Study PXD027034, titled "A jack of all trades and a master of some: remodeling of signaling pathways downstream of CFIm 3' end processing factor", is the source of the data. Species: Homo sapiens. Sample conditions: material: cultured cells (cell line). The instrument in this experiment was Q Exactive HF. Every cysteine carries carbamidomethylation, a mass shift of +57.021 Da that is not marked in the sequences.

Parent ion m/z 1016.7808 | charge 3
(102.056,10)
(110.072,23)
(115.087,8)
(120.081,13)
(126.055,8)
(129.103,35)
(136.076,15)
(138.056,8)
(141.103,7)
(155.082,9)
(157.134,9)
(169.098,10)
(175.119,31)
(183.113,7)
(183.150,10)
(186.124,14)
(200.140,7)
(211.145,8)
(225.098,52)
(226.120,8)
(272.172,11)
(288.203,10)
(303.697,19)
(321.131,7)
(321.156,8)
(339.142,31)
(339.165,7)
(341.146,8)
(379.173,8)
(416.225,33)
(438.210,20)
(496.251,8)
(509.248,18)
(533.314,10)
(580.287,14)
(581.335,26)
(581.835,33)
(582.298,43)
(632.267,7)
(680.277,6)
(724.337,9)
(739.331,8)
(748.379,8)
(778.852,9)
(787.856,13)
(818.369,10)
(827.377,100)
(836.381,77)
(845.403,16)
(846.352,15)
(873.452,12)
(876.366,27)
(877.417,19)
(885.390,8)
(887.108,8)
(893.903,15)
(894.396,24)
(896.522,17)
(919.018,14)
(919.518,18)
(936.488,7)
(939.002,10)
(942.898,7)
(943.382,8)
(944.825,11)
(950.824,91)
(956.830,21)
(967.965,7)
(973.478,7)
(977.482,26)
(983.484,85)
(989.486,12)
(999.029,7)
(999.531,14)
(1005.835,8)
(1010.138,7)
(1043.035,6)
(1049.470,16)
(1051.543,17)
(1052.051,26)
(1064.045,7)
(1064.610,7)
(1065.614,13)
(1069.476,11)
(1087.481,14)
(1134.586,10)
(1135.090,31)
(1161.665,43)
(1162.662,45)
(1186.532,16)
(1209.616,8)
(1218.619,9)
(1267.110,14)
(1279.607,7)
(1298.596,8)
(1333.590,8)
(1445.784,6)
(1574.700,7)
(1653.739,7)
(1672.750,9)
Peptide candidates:
#1 SHNVAAGSYEAPLPPGS(+79.97)FHGDFAYGTYR, probability 0.95
Mods: phosphorylation on S17
Monoisotopic mass: 3047.3240 Da
Backbone bonds with an ion: 14 of 27
Protein match: Protein transport protein Sec16A (SEC16A, O15027)
Organism: Homo sapiens
Explained peaks: y1 175.119 | y4 496.251 | y7 877.417 | y9 1049.470 | y10 1186.532 | y11 1333.590 | y15++ 876.366 | b2 225.098 | b3 339.142 | b4 438.210 | b5 509.248 | b6 580.287 | b8 724.337 | b11 1087.481 | y2-NH3 321.156 | y14-H3PO4++ 778.852 | y15-H3PO4 1653.739 | y15-H3PO4++ 827.377 | y18-H3PO4++ 967.965 | b3-H2O 321.131 | b11-H2O 1069.476 | b13-H2O 1279.607 | imm(E) 102.056 | imm(H) 110.072 | imm(F) 120.081 | imm(Y) 136.076